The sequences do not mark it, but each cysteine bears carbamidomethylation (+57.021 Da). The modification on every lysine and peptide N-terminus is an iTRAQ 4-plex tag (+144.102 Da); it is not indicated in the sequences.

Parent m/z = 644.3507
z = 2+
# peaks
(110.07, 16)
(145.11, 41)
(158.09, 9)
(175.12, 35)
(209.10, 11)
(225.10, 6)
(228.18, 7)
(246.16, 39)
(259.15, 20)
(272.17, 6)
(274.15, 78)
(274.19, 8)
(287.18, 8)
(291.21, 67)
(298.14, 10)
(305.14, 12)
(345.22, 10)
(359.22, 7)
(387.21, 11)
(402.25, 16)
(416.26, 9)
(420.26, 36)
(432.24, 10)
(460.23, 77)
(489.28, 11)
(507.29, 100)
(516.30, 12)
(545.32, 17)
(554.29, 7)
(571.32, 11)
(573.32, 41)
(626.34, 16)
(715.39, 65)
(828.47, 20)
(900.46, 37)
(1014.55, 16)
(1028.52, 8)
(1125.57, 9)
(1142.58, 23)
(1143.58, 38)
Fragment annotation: 291.21 y1+; 420.26 y2+; 507.29 y3+; 715.39 y5+; 828.47 y6+; 1014.55 y7+; 274.15 b1+; 460.23 b2+; 573.32 b3+; 274.19 y1-NH3+; 402.25 y2-H2O+; 489.28 y3-H2O+; 626.34 b4-H2O+; 246.16 a1+; 432.24 a2+; 545.32 a3+; 209.10 internal AH; 225.10 internal HS; 110.07 immonium H; 145.11 whole tag
What it could be:
* EWIAHSEK (0.99)
Elemental formula: C53[13C]6H90N14[15N]2O16; Precursor error: +0.4 ppm; Cleavages seen: 6 of 7; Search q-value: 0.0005; Protein match: Sperm acrosome-associated protein 9 (Spaca9, Q7TPM5); Neutral mass: 1286.687 Da

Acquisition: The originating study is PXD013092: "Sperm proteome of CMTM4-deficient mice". Biological source: Mus musculus. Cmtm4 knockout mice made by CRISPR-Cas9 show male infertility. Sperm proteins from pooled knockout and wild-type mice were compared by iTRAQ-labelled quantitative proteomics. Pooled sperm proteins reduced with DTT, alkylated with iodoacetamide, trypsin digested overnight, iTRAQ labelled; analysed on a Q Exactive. Sample details: material: sperm; itraq mix: Cmtm4 knockout and wild type. Proteolytic enzyme: trypsin. The spectra were recorded on Q Exactive.